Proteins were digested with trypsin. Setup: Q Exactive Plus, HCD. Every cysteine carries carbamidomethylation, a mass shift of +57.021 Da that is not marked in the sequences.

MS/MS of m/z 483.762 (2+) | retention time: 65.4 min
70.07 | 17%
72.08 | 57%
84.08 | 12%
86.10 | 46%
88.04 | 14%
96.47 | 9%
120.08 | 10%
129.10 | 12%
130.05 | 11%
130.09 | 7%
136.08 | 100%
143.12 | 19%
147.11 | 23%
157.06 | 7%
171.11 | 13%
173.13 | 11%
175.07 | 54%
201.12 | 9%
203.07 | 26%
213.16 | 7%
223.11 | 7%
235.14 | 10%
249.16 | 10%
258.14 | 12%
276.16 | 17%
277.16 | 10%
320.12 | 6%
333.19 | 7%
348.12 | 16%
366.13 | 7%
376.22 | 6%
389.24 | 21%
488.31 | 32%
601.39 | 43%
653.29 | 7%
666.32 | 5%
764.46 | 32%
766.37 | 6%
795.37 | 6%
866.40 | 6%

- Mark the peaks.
  147.11 y1 +K, 276.16 y2 +E, 389.24 y3 +L, 488.31 y4 +V, 601.39 y5 +L, 764.46 y6 +Y, 203.07 b2 +DS, 366.13 b3 +Y, 129.10 y1-H2O, 130.09 y1-NH3, 258.14 y2-H2O, 348.12 b3-H2O, 88.04 a1, 175.07 a2, 213.16 internal-LV, 249.16 internal-YL-CO, 277.16 internal-YL, 376.22 internal-YLV, 72.08 immonium V, 84.08 immonium K-NH3, 86.10 immonium L/I, 136.08 immonium Y

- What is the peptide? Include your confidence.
  DSYLVLEK
Confidence: firm, 99%

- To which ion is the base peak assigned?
  m/z: 136.08 | Ion: immonium Y | Description: the immonium ion of tyrosine

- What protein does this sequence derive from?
  Rpt-5 (WBGene00272042, A0A2A6BMM5, Pristionchus pacificus), residues 152 to 159.

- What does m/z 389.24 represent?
  It is y3 at m/z 389.24: the last 3 residues (LEK), charge 1+.

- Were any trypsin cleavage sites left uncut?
  The peptide contains none.